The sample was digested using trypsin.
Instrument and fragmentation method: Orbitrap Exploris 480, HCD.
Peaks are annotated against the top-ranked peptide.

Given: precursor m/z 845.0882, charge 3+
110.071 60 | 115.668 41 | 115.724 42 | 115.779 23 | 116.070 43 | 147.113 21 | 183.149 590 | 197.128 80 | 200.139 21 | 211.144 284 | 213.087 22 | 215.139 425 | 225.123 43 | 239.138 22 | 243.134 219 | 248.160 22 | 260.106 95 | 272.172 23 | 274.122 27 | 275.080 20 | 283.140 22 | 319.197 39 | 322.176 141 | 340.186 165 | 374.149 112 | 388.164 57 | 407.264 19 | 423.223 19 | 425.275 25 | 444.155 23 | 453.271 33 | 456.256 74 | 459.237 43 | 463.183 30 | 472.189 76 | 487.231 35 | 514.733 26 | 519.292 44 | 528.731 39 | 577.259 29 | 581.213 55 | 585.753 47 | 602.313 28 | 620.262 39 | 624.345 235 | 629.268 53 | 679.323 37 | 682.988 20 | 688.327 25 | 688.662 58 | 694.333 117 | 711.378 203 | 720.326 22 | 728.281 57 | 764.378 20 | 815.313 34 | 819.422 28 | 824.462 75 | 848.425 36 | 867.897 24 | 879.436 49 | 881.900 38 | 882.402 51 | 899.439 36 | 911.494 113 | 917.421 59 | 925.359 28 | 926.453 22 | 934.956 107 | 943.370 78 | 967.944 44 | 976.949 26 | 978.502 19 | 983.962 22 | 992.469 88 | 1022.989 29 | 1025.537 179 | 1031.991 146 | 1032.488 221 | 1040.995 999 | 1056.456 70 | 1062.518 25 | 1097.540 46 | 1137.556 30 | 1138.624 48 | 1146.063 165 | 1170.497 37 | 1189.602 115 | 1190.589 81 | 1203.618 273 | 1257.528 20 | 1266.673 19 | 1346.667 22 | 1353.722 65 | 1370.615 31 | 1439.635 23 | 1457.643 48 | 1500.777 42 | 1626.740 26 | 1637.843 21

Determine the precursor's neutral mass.
2532.243 Da, i.e. (m/z − 1.00728) × 3.

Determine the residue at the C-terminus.
K, lysine.

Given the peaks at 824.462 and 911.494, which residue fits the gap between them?
Gap: 87.032 | Match: serine (S) | Residue mass: 87.032

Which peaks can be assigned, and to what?
y19^2+: 1041.00
internal LP-CO: 183.15
a2: 215.14
internal LP: 211.14
y6: 624.35
y19-NH3^2+: 1032.49
b2: 243.13
y7: 711.38
y10: 1025.54
b3: 340.19
y21^2+: 1146.06
y19-H2O^2+: 1031.99
b3-H2O: 322.18
y9: 911.49
y17^2+: 934.96
y18^2+: 992.47
y8: 824.46
y4: 456.26
y13: 1353.72
immonium H: 110.07
internal PN[+0.9840]AC[+57.0215]HF: 728.28
internal PN[+0.9840]AC[+57.0215]H: 581.21
y11: 1138.62
y20^2+: 1097.54
b2-H2O: 225.12
y2-NH3^2+: 116.07
y14: 1500.78
y3: 319.20
y16^2+: 899.44
b4: 453.27
y21-NH3^2+: 1137.56
y15^2+: 819.42
a4: 425.28
internal PN[+0.9840]AC[+57.0215]: 444.16
y2: 248.16
internal PN[+0.9840]: 213.09
y18-NH3^2+: 983.96
y15: 1637.84
y1: 147.11
y21^3+: 764.38
internal PLPN[+0.9840]: 423.22
y12: 1266.67

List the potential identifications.
ELPLPN[+0.9840]AC[+57.0215]HFSQINSLSPAHATK, confident